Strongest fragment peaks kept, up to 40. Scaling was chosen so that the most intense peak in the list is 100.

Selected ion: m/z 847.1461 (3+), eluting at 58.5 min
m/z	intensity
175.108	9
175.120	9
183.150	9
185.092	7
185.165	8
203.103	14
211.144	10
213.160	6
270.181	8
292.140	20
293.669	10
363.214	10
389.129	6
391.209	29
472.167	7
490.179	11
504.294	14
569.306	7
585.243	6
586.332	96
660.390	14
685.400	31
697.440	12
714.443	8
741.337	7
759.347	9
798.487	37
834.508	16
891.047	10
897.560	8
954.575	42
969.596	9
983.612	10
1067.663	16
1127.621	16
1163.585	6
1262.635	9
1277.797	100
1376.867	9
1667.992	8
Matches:
1) TTDGDLGVLPGHVPLLGVLVPGGTVR	0.99
Elemental formula: C114H191N31O34; Calculated monoisotopic mass: 2538.4170 Da; Bond coverage: 13 of 25; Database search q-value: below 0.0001; Observed mass: 2538.416 Da; Residues the ladder does not order: D3-D5, L6-V8, P10-H12, P14-L15, P21-V25
Labelled peaks: [(175.120, "y1"), (586.332, "y6"), (293.669, "y6 2+"), (685.400, "y7"), (798.487, "y8"), (897.560, "y9"), (954.575, "y10"), (1067.663, "y11"), (1277.797, "y13"), (1376.867, "y14"), (1667.992, "y17"), (834.508, "y17 2+"), (891.047, "y18 2+"), (203.103, "b2"), (490.179, "b5"), (759.347, "b8"), (1262.635, "b13"), (569.306, "y6-NH3"), (185.092, "b2-H2O"), (472.167, "b5-H2O"), (741.337, "b8-H2O"), (175.108, "a2"), (183.150, "internal LP-CO"), (185.165, "internal VL-CO"), (211.144, "internal LP"), (213.160, "internal VL"), (270.181, "internal LGV"), (292.140, "internal PGH"), (389.129, "internal TDGD"), (391.209, "internal PGHV")]

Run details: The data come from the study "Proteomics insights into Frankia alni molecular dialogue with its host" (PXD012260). The material is from Frankia alni ACN14a. Sample conditions: strain: ACN14a. Protease: trypsin. The mass spectrometer was Q Exactive.